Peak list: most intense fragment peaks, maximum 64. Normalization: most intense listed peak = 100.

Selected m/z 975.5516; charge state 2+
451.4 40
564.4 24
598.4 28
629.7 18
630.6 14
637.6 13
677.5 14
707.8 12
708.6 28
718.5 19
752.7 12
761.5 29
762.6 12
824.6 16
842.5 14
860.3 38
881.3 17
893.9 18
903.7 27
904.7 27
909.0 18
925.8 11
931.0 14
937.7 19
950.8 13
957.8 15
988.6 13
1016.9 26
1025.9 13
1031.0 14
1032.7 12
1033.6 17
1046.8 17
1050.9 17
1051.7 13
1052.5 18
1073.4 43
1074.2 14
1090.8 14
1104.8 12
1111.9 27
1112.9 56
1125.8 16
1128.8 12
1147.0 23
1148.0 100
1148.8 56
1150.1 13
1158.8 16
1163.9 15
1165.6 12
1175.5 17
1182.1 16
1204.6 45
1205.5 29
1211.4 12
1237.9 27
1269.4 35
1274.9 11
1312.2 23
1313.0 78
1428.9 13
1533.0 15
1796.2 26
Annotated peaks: y4 = 564.4, y5 = 677.5, y8 = 1033.6, b6 = 1046.8, y9-H2O = 1128.8, y9 = 1147.0, y10 = 1274.9, y12 = 1533.0
Candidate sequences:
* [+304.2071]-LEEQLENLIEFIR | probable
Mods: a TMTpro tag on the N-terminus; Molecular formula: C82[13C]7H145N19[15N]2O27; Monoisotopic mass: 1949.0794 Da; Explained intensity: 9%; Cleavages seen: 7 of 12; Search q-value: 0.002; Measured neutral mass: 1949.089 Da; Residues whose order the peaks leave open: N7-L8, E10-R13

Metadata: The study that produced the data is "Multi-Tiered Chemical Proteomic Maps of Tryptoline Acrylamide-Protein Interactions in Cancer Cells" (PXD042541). Source organism: Homo sapiens. enzyme=trypsin. MS2 fragmentation method: CID. Fragment m/z values are accurate only to about 0.5.